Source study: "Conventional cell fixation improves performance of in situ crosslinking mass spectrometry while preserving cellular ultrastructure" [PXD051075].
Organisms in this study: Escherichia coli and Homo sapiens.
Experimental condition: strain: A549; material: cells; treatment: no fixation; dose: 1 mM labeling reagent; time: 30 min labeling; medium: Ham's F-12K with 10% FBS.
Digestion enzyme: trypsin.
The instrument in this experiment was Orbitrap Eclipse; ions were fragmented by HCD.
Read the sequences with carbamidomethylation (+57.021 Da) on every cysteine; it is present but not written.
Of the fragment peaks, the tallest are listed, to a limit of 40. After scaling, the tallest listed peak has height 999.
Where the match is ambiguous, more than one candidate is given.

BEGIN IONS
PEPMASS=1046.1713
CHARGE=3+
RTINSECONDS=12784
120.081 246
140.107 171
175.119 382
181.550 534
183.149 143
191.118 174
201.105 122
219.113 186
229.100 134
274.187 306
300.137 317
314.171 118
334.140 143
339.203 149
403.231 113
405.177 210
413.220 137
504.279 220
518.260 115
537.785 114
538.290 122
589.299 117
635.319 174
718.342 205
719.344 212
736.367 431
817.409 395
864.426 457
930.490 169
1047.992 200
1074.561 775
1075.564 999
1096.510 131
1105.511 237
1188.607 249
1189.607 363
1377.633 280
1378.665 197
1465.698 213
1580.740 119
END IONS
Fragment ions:
ion	m/z
y9 isotope	1075.564
y9	1074.561
y7	864.426
y6	736.367
b8	817.409
y1	175.119
int PMA	300.137
y2	274.187
F immonium	120.081
y4	504.279
y6-NH3	719.344
b4	405.177
b7	718.342
b2	219.113
y5	635.319
a2	191.118
b9	930.490
int PIQ	339.203
int FAD	334.140
int IPMA	413.220
int PM	229.100
b2-H2O	201.105
y9 2+ isotope	538.290
int ALE	314.171
b6	589.299
y9 2+	537.785
y3	403.231
Suggested sequence: AFADALEVIPMALSENSGMN[Deamidated]PIQTMTEVR
ID confidence: 75%
Could also be: AFADALEVIPMALSEN[Deamidated]SGMNPIQTMTEVR (confidence 15%)
Positional isomers that this scan does not fully resolve.
Protein: T-complex protein 1 subunit epsilon (CCT5, P48643) | Taxon: Homo sapiens